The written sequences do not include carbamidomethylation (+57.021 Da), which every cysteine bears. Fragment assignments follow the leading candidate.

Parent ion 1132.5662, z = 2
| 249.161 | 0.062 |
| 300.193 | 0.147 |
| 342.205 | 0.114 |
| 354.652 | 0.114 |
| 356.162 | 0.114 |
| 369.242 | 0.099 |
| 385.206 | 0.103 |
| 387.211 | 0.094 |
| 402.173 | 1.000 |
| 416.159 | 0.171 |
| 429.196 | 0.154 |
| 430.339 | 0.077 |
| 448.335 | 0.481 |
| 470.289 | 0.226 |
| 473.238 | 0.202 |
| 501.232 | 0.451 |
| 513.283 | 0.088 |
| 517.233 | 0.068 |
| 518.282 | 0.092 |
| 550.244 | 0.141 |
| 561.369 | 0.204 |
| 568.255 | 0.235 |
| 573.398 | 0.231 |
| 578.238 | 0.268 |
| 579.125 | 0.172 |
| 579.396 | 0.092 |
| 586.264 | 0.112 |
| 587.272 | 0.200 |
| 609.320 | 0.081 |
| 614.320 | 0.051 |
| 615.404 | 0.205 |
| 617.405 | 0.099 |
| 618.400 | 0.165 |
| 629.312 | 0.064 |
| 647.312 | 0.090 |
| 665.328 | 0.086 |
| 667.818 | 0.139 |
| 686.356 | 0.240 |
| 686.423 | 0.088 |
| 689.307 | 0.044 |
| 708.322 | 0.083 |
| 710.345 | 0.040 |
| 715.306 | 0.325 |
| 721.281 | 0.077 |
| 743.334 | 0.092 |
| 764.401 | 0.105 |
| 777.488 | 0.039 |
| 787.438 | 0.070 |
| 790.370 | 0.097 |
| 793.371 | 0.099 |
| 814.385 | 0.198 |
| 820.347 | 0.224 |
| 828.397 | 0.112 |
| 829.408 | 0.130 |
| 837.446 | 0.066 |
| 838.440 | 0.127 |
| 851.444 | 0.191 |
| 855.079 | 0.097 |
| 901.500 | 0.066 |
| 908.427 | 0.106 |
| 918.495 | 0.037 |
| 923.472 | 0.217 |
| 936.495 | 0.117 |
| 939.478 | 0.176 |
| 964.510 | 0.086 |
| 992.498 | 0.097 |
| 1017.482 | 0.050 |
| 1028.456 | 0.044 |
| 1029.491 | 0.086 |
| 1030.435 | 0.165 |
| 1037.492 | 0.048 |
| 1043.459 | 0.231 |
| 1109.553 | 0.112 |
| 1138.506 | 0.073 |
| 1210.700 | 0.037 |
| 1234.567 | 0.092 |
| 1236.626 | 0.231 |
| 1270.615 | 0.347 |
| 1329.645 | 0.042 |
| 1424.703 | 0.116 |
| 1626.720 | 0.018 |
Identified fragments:
y5: 609.320
y7 +LD: 837.446
y8 +V: 936.495
y10 +HY: 1236.626
b3 +(+42.01)-MDL: 402.173
b4 +V: 501.232
b5 +L: 614.320
b14²⁺: 828.397
y8-H2O: 918.495
y11-NH3²⁺: 667.818
y16-NH3²⁺: 923.472
a4: 473.238
HYVL internal: 513.283
Assignment: (+42.01)-MDLVLEVADHYVLDDLYAK
Posterior probability: 0.90
Other candidates: none found
Modifications: acetylation on the N-terminus
Theoretical neutral mass: 2263.1082 Da
Error: +4.2 ppm
Intensity explained: 24%
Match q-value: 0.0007
From protein: Delta(7)-sterol 5(6)-desaturase ERG3 (ERG3, P32353)
Organism: Saccharomyces cerevisiae
Neutral mass: 2263.118 Da

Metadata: The sample was taken from Saccharomyces cerevisiae. The sample: genotype: wild type. The enzyme used for digestion was trypsin.